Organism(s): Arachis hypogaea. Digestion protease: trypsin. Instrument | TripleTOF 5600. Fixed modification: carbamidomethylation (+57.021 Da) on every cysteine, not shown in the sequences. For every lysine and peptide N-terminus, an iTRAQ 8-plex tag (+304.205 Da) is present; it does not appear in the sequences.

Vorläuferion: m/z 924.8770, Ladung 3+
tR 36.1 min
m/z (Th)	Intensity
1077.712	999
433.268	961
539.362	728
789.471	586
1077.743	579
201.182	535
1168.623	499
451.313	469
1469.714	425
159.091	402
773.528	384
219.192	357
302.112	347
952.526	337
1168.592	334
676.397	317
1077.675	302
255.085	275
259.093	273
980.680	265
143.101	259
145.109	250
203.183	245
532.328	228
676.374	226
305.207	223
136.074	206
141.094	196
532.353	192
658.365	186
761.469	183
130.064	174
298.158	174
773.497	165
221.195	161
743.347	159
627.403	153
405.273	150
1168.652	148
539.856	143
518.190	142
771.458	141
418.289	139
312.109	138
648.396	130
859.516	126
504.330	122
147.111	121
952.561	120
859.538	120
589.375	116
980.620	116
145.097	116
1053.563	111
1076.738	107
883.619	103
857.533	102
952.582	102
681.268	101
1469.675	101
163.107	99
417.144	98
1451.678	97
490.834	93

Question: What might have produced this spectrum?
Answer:
* QVGSLYTDWDLLPPKK - 99%

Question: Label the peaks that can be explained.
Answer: immonium Y at 136.074, immonium W at 159.091, internal DW at 302.112, a1 at 405.273, b1 at 433.268, y1 at 451.313, y3(2+) at 490.834, b2 at 532.328, y4(2+) at 539.362, a4 at 648.396, b4-18 at 658.365, b4 at 676.397, b5-18 at 771.458, b5 at 789.471, y2 at 883.619, b6 at 952.526, y3 at 980.680, b7 at 1053.563, y4 at 1077.712, b8 at 1168.623, b10-18 at 1451.678, b10 at 1469.714

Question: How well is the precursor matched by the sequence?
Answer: Computed m/z 924.8736, giving +3.7 ppm error.

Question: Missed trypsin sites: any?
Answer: 1 missed: after K15.